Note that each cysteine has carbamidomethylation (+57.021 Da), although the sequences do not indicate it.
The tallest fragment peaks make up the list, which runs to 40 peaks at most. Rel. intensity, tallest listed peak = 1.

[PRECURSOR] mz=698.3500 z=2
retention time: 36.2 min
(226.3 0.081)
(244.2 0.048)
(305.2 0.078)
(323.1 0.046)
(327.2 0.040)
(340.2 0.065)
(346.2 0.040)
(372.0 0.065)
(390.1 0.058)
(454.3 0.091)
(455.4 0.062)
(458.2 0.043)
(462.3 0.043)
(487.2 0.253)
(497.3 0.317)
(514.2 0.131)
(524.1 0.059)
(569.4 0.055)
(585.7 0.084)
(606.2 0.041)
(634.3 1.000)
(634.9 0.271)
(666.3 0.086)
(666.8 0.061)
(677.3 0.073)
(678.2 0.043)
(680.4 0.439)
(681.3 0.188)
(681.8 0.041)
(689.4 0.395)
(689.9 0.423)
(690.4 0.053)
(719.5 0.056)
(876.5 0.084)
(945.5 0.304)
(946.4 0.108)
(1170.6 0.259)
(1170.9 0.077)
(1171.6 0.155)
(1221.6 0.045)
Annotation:
ion	m/z
y3 +WTR	462.3
y5 +EQ	719.5
y7 +PE	945.5
y9 +PQ	1170.6
y9++	585.7
y10++ +P	634.3
b2 +KP	226.3
b3 +P	323.1
b6 +QPE	677.3
b10	1221.6
b3-H2O	305.2
prec-H2O++	689.4
y7 isotope	946.4
Assignment: KPPQPEEQWTR [almost certain, 99%]
Theoretical neutral mass: 1394.6943 Da
Intensity explained: 44%
Backbone bonds with an ion: 7 of 10
Source protein: Arp2/3 complex 41 kDa subunit (AB1Y20_012064, A0AB34IME9)
Protein's organism: Prymnesium parvum
Observed mass: 1394.685 Da

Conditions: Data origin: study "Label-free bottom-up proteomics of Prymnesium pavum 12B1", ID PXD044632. Species of origin: Prymnesium parvum. Enzymatic digestion was performed using trypsin. Recorded with CID fragmentation (instrument: Orbitrap Fusion). Fragments were measured at unit resolution, so match them within 0.5 m/z.